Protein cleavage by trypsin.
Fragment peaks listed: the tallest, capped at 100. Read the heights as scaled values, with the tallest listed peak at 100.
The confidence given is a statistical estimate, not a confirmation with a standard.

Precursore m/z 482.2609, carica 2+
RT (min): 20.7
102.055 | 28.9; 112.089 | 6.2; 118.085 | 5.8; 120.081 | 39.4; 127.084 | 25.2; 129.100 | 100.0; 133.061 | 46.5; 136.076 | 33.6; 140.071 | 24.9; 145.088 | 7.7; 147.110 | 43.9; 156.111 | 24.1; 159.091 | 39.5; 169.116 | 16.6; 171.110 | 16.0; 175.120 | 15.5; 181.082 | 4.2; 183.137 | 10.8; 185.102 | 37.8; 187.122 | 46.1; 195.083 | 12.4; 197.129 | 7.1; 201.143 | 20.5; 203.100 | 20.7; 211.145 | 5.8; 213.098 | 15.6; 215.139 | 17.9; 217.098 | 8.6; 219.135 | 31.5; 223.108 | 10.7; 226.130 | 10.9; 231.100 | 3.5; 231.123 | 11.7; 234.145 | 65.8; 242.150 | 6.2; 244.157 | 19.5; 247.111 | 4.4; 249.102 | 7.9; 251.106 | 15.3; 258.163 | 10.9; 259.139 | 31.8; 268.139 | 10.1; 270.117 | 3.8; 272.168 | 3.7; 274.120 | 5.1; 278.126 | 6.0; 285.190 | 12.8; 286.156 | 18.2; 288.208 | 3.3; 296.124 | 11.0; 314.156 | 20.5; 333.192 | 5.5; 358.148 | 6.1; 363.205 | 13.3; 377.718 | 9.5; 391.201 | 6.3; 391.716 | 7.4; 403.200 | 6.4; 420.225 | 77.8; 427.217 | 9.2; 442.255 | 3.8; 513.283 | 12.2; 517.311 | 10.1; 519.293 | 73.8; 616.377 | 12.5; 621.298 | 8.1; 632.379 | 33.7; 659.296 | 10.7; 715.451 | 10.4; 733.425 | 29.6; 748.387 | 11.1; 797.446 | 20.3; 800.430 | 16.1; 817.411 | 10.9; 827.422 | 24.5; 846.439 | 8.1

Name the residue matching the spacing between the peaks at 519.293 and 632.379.
The step is 113.086; leucine or isoleucine (L/I) has residue mass 113.084 and matches it.

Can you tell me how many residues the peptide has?
8 residues in total.

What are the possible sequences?
ETTLVWSK - secure

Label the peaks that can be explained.
a(1) (102.06); immonium W (159.09); a(2) (203.10); b(2) (231.10); y(2) (234.15); y(3)-NH3 (403.20); y(3) (420.23); b(4)-H2O (427.22); y(4) (519.29); y(5) (632.38); y(6) (733.43); b(7) (817.41)

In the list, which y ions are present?
y2, y3, y4, y5 and y6.

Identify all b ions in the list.
b2 and b7.

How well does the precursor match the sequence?
Theoretical m/z 482.2609; mass error -0.1 ppm.